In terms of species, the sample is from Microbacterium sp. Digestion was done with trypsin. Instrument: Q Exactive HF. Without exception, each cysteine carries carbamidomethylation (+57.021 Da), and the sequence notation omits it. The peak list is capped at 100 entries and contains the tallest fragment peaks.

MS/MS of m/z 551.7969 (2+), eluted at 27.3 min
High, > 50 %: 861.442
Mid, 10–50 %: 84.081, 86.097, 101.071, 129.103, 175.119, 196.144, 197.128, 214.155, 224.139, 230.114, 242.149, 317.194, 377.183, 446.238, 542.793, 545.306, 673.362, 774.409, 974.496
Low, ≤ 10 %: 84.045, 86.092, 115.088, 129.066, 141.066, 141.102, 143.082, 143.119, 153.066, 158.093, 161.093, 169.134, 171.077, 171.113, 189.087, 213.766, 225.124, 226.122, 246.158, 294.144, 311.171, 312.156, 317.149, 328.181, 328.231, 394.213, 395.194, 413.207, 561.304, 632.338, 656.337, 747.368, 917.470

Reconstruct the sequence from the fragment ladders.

Precursor m/z = 551.7969, charge = 2+, neutral mass = 1101.579 Da.

y series, read from the C-terminus, starting from water plus a proton (19.018):
y1 175.119: +156.101 = R
y2 246.158: +71.039 = A
y3 317.194: +71.036 = A
y4 446.238: +129.044 = E
y5 545.306: +99.068 = V
y6 673.362: +128.056 = Q
y7 774.409: +101.047 = T
y8 861.442: +87.033 = S
Remainder from the last y ion to MH+: 241.14 = a gap (could be L/I + Q, in either order)

From these steps alone: <241.14>STQVEAAR.

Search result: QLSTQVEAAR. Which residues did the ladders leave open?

- QL: calculated 241.143, observed 241.14
The whole peptide comes to 1101.578 Da, against 1101.579 measured.

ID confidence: confident, 99%
Fragment annotation:
84.05,E-H2O immonium
86.10,L/I immonium
101.07,a1
115.09,AA-CO internal
143.08,AA internal
158.09,y1-NH3
161.09,ST-CO internal
171.08,ST-H2O internal
175.12,y1
189.09,ST internal
214.16,a2
224.14,b2-H2O
225.12,b2-NH3
230.11,TQ internal
242.15,b2
246.16,y2
311.17,b3-H2O
312.16,b3-NH3
317.19,y3
328.18,y6-H2O²⁺
413.21,b4-NH3
446.24,y4
542.79,prec-H2O²⁺
545.31,y5
656.34,y6-NH3
673.36,y6
774.41,y7
861.44,y8